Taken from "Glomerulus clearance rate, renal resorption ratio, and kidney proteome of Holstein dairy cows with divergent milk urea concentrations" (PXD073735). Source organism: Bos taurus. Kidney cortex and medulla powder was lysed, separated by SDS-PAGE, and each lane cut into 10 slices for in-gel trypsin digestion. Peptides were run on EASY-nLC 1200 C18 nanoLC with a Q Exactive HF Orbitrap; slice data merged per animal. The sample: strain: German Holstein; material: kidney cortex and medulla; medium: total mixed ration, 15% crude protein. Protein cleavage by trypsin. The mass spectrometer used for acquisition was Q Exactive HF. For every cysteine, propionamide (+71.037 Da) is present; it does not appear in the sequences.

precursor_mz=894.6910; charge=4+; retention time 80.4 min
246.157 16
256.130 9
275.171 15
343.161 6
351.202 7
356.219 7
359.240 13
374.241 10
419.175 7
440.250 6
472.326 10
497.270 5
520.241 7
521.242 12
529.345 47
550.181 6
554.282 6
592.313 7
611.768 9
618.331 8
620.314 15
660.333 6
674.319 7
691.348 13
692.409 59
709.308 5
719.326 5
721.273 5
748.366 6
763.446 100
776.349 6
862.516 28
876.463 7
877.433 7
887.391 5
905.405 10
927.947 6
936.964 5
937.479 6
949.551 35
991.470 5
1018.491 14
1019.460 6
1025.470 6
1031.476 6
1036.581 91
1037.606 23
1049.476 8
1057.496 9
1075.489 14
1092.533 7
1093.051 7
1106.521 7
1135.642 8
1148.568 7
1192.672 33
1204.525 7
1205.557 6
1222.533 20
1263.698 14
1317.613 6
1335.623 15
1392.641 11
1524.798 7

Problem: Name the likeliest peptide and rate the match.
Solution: EIISEM(+15.99)GELGM(+15.99)LGPTIQGYSCAGVSSVAYGLLAR [almost certain]

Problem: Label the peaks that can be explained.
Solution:
y2: 246.157
int GPT: 256.130
b3: 356.219
y3: 359.240
int PTIQ: 440.250
y4: 472.326
int PTIQG: 497.270
y5: 529.345
b5-18: 554.282
int PTIQGY: 660.333
y6: 692.409
b6: 719.326
y7: 763.446
b7: 776.349
y8: 862.516
b8-18: 887.391
b8: 905.405
y18(2+): 936.964
y9: 949.551
b9: 1018.491
y10: 1036.581
b10-18: 1057.496
b10: 1075.489
y11: 1135.642
y12: 1192.672
b11-18: 1204.525
b11: 1222.533
y13: 1263.698
b12-18: 1317.613
b12: 1335.623
b13: 1392.641
y15: 1524.798